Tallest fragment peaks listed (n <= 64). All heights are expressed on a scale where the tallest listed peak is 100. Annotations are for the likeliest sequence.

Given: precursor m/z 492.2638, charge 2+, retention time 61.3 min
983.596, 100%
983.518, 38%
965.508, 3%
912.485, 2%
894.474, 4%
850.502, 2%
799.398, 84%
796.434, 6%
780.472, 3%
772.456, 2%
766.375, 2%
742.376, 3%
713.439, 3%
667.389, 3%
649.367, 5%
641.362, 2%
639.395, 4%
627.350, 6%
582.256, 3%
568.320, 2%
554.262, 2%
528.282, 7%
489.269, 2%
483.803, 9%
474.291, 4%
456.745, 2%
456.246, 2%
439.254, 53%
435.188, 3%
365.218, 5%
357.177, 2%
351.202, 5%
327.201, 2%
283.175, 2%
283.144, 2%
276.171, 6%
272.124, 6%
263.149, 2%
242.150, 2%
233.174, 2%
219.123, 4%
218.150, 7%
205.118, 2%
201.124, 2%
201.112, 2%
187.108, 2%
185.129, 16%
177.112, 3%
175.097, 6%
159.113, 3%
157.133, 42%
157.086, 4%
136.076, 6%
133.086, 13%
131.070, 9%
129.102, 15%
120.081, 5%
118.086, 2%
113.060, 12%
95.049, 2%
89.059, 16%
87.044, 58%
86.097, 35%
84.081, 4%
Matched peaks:
799.398,y7
157.133,a2
983.518,precursor
86.097,imm(L/I)
185.129,b2
528.282,y4
218.150,y2
136.076,imm(Y)
272.124,int GDV
627.350,y5
120.081,imm(F)
365.218,y3
84.081,imm(K-NH3)
894.474,b8
742.376,y6
435.188,int GDVY
456.745,y8++
766.375,b7
201.124,y2-NH3
456.246,b5
912.485,y8
242.150,b3
357.177,b4
Candidate peptides:
* AIGDVYFKA (almost certain)
Error: +0.7 ppm
Cleavages seen: 8 of 8

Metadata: Source species: Homo sapiens. Sample details: run type: fraction series; strain: SK-N-MC expressing HLA-A*02:01; material: cells; health: Ewing sarcoma; treatment: untreated; extract: HLA class I peptides (bb7.2 immunoprecipitation); fraction: 1. The spectra come from peptides that were not subjected to protease digestion. Measured on Orbitrap Fusion.